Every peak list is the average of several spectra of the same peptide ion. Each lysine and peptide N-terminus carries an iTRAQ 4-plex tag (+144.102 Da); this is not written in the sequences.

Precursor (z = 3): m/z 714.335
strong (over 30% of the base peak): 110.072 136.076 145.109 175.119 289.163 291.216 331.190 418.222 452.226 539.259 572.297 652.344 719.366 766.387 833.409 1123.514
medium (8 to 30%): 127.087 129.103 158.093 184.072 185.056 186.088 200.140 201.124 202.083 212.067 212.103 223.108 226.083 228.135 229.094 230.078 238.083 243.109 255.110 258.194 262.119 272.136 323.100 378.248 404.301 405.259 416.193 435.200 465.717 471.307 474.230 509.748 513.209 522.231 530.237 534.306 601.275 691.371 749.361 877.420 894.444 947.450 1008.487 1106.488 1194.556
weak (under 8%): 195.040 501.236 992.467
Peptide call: WSPGFNNADNQNLSYNR
Estimated confidence: very high, 99%
Explained intensity: 74% | Cleavages seen: 15 of 16 | Order not fixed by the main ion series: P3-G4
Annotation: 136.076 = imm(Y) | 145.109 = cleaved tag | 158.093 = y1-NH3 | 175.119 = y1 | 186.088 = int(NA) | 200.140 = int(NL-CO) | 201.124 = int(LS) | 202.083 = int(DN-CO) | 228.135 = int(NL) | 229.094 = int(NN) | 230.078 = int(DN) | 243.109 = int(NQ) | 262.119 = int(FN) | 272.136 = y2-NH3 | 289.163 = y2 | 331.190 = b1 | 416.193 = int(PGFN) | 418.222 = b2 | 435.200 = y3-NH3 | 452.226 = y3 | 522.231 = y4-NH3 | 530.237 = int(PGFNN) | 539.259 = y4 | 572.297 = b4 | 601.275 = int(PGFNNA) | 652.344 = y5 | 691.371 = a5 | 719.366 = b5 | 749.361 = y6-NH3 | 766.387 = y6 | 833.409 = b6 | 877.420 = y7-NH3 | 894.444 = y7 | 947.450 = b7 | 1008.487 = y8 | 1106.488 = y9-NH3 | 1123.514 = y9 | 1194.556 = y10

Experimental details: Taxon: Plasmodium falciparum. Ions fragmented via HCD.